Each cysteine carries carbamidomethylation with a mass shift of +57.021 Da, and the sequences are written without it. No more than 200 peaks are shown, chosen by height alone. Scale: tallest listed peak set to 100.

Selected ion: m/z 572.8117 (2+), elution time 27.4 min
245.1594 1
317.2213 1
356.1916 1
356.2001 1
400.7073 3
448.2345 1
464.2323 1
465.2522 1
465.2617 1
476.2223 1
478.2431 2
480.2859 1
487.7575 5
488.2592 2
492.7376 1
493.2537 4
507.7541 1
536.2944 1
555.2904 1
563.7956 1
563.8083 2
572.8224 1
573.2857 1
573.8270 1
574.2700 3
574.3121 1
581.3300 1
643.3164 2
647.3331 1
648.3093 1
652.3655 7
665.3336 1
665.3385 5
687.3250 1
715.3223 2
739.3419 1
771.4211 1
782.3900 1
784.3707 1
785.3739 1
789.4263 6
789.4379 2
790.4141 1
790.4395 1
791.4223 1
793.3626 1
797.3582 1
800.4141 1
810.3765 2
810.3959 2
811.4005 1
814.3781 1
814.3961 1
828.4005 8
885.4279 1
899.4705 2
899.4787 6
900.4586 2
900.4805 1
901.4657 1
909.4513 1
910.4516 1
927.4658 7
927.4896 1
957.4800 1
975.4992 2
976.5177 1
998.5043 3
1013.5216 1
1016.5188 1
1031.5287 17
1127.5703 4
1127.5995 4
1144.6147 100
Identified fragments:
317.2213: y3
356.1916: b4
464.2323: b9²⁺
476.2223: b5-NH3
480.2859: y4
487.7575: y9²⁺
488.2592: y9²⁺ M+1
493.2537: b5
507.7541: y10-NH3²⁺
563.8083: p-H2O²⁺
581.3300: y5
647.3331: b7-H2O
648.3093: b7-NH3
652.3655: y6
665.3385: b7
771.4211: y7-H2O
789.4263: y7
810.3959: b8-H2O
811.4005: b8-H2O M+1
828.4005: b8
899.4705: y8-H2O
900.4586: y8-NH3
900.4805: y8-H2O M+1
901.4657: y8-NH3 M+1
909.4513: b9-H2O
910.4516: b9-H2O M+1
927.4658: b9
957.4800: y9-NH3
998.5043: b10
1013.5216: y10-H2O
1031.5287: y10
1144.6147: p
Potential peptides: {"LGGQHATYVAK": "99%"}
PTMs: none; Calculated mass: 1143.6037 Da; Precursor error: +4.5 ppm; Bond coverage: 9 of 10; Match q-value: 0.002; Termini: one end was not made by the enzyme

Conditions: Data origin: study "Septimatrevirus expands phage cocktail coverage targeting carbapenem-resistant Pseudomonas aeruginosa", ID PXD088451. The proteins had been digested by trypsin. Instrument = timsTOF HT.